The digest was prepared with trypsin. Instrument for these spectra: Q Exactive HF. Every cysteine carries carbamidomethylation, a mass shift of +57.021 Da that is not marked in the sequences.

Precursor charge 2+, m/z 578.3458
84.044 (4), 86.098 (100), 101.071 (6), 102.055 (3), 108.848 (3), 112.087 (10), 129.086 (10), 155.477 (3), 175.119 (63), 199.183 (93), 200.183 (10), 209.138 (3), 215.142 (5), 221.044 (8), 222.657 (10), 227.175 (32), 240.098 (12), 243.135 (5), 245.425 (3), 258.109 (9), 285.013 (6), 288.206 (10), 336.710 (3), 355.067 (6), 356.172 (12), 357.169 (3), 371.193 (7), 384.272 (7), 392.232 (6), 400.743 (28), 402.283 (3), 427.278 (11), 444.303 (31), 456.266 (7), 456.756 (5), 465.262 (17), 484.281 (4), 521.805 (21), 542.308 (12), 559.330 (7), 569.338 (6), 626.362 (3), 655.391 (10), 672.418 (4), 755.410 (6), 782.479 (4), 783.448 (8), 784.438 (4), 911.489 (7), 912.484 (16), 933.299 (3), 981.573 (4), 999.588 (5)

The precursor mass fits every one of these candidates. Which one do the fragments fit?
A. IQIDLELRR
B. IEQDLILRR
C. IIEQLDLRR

The answer is C.

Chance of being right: 0.99
Explained peaks: immonium L/I at 86.098, a2 at 199.183, y1 at 175.119, b2 at 227.175, y3 at 444.303, y6 2+ at 400.743, y8 2+ at 521.805, y7 2+ at 465.262, y7-NH3 at 912.484, y4-NH3 at 542.308, int(EQ-H2O) at 240.098, y3-NH3 at 427.278, immonium R-NH3 at 112.087, y5-NH3 at 655.391, int(EQ) at 258.109, y6-NH3 at 783.448, int(IEQ) at 371.193, y4 at 559.330, y7-H2O at 911.489, precursor-H2O 2+ at 569.338, immonium Q at 101.071, y6-NH3 2+ at 392.232, int(IE) at 243.135, y7-NH3 2+ at 456.756, b4 at 484.281, y5 at 672.418, b8 at 981.573, immonium E-H2O at 84.044, immonium E at 102.055, y5 2+ at 336.710